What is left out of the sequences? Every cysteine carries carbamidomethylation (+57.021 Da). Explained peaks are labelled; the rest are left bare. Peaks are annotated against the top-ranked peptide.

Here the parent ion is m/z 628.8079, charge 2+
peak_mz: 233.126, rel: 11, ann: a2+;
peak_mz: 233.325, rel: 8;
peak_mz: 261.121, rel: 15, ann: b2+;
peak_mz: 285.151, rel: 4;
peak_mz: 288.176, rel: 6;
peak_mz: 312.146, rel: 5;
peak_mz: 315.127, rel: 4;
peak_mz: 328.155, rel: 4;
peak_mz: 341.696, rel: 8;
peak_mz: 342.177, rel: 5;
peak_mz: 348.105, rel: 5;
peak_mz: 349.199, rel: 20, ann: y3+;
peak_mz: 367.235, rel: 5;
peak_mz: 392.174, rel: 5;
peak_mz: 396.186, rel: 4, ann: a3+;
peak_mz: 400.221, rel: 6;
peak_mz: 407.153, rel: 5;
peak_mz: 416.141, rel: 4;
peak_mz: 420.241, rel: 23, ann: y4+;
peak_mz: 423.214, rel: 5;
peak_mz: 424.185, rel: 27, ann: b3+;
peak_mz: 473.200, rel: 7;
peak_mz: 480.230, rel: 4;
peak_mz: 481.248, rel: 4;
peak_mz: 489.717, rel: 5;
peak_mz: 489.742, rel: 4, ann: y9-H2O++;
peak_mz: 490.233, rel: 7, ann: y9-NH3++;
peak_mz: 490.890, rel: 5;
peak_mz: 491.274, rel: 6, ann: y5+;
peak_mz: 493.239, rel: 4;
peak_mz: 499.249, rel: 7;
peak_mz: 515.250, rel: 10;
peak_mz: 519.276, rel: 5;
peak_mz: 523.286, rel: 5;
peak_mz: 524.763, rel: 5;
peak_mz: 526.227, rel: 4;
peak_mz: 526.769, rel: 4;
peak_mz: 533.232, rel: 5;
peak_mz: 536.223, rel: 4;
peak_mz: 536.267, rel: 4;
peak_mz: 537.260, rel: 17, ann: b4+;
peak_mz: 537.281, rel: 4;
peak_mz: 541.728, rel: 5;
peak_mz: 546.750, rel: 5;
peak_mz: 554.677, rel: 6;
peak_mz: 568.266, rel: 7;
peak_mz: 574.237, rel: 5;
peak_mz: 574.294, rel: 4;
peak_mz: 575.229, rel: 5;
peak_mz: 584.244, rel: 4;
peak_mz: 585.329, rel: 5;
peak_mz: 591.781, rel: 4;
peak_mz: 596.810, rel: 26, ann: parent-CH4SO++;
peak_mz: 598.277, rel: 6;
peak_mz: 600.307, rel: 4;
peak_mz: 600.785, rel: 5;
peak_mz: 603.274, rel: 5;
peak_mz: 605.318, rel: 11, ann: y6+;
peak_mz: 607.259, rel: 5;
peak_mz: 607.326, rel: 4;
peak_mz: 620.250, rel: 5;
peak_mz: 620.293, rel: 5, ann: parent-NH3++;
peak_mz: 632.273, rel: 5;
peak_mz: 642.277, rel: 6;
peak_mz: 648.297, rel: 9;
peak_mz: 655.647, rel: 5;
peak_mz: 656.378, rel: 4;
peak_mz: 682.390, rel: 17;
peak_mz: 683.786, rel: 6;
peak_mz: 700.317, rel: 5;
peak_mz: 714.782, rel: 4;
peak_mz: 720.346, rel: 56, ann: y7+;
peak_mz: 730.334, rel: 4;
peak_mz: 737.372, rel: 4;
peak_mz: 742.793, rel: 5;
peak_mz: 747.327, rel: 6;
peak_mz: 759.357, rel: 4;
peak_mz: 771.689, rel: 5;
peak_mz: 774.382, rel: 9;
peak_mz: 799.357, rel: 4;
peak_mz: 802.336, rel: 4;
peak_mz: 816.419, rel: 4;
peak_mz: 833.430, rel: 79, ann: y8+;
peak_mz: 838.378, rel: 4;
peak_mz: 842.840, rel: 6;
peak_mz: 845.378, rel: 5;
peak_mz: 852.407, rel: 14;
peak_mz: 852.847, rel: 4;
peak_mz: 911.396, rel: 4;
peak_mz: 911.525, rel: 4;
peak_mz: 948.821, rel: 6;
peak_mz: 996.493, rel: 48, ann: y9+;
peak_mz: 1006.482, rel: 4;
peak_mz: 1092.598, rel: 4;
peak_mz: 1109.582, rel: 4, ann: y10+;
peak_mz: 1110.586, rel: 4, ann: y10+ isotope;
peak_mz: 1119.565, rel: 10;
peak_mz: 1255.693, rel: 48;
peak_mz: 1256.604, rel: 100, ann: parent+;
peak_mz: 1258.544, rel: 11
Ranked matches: {"M[+15.9949]IYLDNAATTK": "99%"}
Backbone bonds with an ion: 8 of 10; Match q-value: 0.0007; Order not fixed by the main ion series: T9-K11

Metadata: Digested with trypsin.